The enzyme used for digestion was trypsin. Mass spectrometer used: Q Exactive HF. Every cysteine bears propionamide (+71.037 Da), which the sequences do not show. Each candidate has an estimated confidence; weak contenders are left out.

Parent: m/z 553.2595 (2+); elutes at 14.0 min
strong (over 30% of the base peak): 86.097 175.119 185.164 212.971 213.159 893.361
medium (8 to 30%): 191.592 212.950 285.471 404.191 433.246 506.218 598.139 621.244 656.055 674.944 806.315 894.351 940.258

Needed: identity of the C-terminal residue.
Arginine, i.e. R.

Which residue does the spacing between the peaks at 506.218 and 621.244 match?
Observed difference: 115.026. Matching residue: aspartate (D). Residue mass: 115.027.

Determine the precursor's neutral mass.
Take the m/z, subtract 1.00728, multiply what remains by 2, and you get 1104.504 Da.

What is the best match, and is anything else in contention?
{"VLSGQDSEDR": "high"}

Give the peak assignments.
y1+ (175.12), y4+ (506.22), y5+ (621.24), y7+ (806.32), y8+ (893.36), b2+ (213.16), a2+ (185.16), L/I immonium (86.10)